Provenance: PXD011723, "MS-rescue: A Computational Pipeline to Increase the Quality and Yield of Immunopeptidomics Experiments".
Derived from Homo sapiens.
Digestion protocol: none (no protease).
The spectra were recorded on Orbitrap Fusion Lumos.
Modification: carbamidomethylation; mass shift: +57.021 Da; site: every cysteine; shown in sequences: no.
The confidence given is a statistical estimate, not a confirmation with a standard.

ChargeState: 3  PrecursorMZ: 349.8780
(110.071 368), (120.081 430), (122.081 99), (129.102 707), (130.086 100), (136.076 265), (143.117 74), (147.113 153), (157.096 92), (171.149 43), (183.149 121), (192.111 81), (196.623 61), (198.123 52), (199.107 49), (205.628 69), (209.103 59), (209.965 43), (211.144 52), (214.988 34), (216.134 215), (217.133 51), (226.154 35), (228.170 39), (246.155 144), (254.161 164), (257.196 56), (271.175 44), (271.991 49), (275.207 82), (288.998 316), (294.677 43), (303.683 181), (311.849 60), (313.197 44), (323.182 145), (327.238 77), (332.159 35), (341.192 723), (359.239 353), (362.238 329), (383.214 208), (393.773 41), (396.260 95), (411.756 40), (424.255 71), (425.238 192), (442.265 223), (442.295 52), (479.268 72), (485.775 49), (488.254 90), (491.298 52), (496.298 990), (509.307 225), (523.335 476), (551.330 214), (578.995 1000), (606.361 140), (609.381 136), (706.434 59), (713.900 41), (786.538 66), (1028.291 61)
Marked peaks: [(120.081, "immonium F"), (129.102, "y(1)-H2O+"), (130.086, "y(1)-NH3+"), (147.113, "y(1)+"), (211.144, "b(2)-NH3+"), (228.170, "b(2)+"), (246.155, "y(4)-H2O++"), (257.196, "y(2)-H2O+"), (275.207, "y(2)+"), (294.677, "y(5)-H2O++"), (303.683, "y(5)++"), (327.238, "b(3)+"), (332.159, "int(PFS)"), (362.238, "y(3)+"), (424.255, "b(4)-H2O+"), (425.238, "b(4)-NH3+"), (442.265, "b(4)+"), (491.298, "y(4)-H2O+"), (509.307, "y(4)+"), (606.361, "y(5)+")]
Peptide: KVVDPFSKK
How sure: high, 99%
Modifications: none
Theoretical neutral mass: 1046.6124 Da
Error: -0.2 ppm
Matched intensity: 31%
Bonds covered: 7 of 8
Observed mass: 1046.612 Da
Residues whose order the peaks leave open: K1-V2